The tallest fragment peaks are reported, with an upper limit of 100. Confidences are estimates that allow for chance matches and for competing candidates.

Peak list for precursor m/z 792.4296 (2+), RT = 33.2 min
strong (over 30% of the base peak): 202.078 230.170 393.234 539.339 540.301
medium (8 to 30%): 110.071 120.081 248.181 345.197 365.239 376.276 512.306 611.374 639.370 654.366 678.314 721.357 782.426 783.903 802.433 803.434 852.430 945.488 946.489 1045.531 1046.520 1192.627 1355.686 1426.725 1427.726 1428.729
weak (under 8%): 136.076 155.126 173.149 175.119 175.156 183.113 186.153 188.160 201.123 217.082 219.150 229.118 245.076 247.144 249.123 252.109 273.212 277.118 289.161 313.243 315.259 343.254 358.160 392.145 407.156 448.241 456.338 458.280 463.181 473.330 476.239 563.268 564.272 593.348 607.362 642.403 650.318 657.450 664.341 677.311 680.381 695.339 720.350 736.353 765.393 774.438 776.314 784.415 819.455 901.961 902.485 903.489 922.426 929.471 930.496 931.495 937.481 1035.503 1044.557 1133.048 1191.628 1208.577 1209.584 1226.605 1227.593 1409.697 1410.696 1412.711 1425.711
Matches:
* (+229.16)-YFVYQDYK(+229.16), 99%
Formula: C72[13C]8H112N12[15N]2O19
Theoretical neutral mass: 1582.8437 Da
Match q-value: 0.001
Neutral mass: 1582.845 Da
Residues whose order the peaks leave open: none
Annotated peaks: tag ion (230.170), y2 (539.339), b1 (393.234), b2 (540.301), y1 (376.276), b3 (639.370), y5 isotope (946.489), y5 (945.488), a1 (365.239), y3 (654.366), y4 (782.426), Imm-F (120.081), b4 (802.433), a2 (512.306), a3 (611.374), Imm-Y (136.076), y7 (1191.628), y6 (1044.557), b5 (930.496), a4 (774.438), y4-17 (765.393), internal YQD (407.156), b7 (1208.577)

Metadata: Taxon: Chryseobacterium sp. P567. Recorded for this sample: strain: WX1; material: cells; time: 24 h; medium: doxycycline degradation medium. Protease for the digest: trypsin. Instrument: Orbitrap Exploris 480, HCD.